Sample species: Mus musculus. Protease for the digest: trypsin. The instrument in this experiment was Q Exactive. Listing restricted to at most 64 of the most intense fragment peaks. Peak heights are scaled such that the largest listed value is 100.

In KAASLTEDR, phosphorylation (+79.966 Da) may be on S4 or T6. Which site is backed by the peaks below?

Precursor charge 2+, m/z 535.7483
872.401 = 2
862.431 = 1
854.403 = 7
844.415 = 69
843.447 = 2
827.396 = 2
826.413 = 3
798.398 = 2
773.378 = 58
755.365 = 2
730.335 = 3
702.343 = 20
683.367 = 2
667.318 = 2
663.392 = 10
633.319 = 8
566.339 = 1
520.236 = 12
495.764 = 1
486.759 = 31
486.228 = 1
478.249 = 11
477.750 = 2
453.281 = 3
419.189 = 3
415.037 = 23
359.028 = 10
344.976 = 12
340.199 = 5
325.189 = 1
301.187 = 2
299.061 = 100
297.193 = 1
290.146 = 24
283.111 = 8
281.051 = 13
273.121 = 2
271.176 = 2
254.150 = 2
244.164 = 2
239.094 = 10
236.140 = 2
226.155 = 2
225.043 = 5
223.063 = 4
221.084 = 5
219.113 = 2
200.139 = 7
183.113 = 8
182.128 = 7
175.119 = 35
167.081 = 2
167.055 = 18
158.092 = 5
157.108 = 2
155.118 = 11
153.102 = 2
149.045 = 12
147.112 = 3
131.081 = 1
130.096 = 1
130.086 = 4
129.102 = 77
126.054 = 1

Site: S4. Peptide: KAAS(ph)LTEDR. Compatible with y4 at 520.236 and y5 at 633.319: S4. Not compatible: T6.

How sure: confident
Peak labels:
175.119 y1
290.146 y2
419.189 y3
520.236 y4
633.319 y5
200.139 b2
271.176 b3
157.108 y1-H2O
158.092 y1-NH3
273.121 y2-NH3
702.343 y6-H3PO4
773.378 y7-H3PO4
844.415 y8-H3PO4
182.128 b2-H2O
183.113 b2-NH3
254.150 b3-NH3
340.199 b4-H3PO4
453.281 b5-H3PO4
683.367 b7-H3PO4
798.398 b8-H3PO4
486.759 p-H3PO4 2+